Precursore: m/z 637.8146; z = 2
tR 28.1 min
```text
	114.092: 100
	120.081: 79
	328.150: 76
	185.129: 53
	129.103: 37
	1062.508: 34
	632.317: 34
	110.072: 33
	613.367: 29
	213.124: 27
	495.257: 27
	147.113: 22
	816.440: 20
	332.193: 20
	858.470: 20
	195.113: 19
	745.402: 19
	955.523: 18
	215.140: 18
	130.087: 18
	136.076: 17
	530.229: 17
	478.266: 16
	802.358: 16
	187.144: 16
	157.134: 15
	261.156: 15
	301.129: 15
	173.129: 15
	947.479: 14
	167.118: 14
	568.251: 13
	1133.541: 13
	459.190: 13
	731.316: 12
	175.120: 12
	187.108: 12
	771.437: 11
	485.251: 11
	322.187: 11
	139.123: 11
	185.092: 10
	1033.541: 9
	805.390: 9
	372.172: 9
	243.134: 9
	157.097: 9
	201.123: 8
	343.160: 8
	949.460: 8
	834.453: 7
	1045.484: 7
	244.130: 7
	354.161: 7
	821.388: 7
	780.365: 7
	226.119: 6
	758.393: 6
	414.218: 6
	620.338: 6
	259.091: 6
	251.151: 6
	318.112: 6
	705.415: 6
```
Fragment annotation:
y1	147.113
y2	261.156
y3	332.193
y4	495.257
y5	632.317
y6	745.402
y7	816.440
y8	947.479
y9	1062.508
y10	1133.541
b2	213.124
b3	328.150
b4	459.190
b5	530.229
y1-H2O	129.103
y1-NH3	130.087
y2-NH3	244.130
y9-NH3	1045.484
b2-H2O	195.113
a1	114.092
a2	185.129
internal LH	251.151
internal HY	301.129
internal ADM	318.112
internal ALH	322.187
internal ALHY	485.251
immonium H	110.072
immonium Y	136.076
Putative peptide: [Acetyl]-VADMALHYANK (strong, 90%)
Share of listed intensity explained: 60%; Source protein: T-complex protein 1 subunit theta (CCT8, P50990); Organism: Homo sapiens; Observed mass: 1273.615 Da; Stretches of unproven order: none

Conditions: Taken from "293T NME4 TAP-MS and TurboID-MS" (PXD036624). The origin of the sample is Homo sapiens. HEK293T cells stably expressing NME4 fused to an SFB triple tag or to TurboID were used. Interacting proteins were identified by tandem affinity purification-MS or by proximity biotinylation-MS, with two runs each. Proteins were digested with trypsin. The instrument in this experiment was Q Exactive HF; ions were fragmented by HCD.